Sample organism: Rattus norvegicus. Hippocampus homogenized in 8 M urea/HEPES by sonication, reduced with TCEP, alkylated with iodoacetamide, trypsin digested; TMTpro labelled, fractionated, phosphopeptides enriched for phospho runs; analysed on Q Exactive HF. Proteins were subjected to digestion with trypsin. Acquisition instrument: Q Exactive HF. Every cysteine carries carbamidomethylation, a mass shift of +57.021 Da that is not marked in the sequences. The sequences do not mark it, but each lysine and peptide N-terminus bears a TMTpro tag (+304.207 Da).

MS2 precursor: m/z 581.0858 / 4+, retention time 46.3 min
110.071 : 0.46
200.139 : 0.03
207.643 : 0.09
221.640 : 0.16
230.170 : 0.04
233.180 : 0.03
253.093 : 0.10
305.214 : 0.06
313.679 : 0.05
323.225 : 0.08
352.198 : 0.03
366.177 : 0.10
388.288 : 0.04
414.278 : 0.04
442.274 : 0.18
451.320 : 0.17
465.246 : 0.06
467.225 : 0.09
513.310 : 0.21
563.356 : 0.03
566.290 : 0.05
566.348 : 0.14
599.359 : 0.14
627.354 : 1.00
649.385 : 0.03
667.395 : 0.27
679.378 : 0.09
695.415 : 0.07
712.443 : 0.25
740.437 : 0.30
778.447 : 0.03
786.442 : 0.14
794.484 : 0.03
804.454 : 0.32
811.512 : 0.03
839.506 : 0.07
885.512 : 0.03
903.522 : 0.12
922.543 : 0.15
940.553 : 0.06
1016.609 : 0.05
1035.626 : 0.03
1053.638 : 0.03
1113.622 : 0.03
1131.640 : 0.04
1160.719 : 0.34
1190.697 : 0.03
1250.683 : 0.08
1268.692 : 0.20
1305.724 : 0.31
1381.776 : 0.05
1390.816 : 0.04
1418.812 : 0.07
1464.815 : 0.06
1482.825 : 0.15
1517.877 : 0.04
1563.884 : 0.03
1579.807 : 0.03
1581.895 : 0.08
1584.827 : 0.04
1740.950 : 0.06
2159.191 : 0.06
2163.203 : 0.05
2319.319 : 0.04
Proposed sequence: HANIVTLHDIVHTDK, probability 99%
Modified residues: only the fixed ones; Precursor mass error: -0.3 ppm; Backbone bonds with an ion: 14 of 14; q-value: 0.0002; Source protein: Cyclin-dependent kinase 17 (Cdk17, O35831); Taxon: Rattus norvegicus
Fragment matches:
immonium H 110.071
b1++ 221.640
int. HD 253.093
intact tag 305.214
int. TLH 352.198
int. LHD 366.177
a1 414.278
b1 442.274
y1 451.320
int. HDIV 465.246
int. TLHD 467.225
b2 513.310
y2 566.348
a3 599.359
b3 627.354
y3-H2O 649.385
y3 667.395
a4 712.443
b4 740.437
y4-H2O 786.442
y4 804.454
a5 811.512
b5 839.506
y5-H2O 885.512
y5 903.522
b6-H2O 922.543
b6 940.553
y6 1016.609
b7-H2O 1035.626
b7 1053.638
y7-H2O 1113.622
y7 1131.640
b8 1190.697
y8-H2O 1250.683
y8 1268.692
b9 1305.724
y9 1381.776
a10 1390.816
b10 1418.812
y10-H2O 1464.815
y10 1482.825
b11 1517.877
y11-H2O 1563.884
y11 1581.895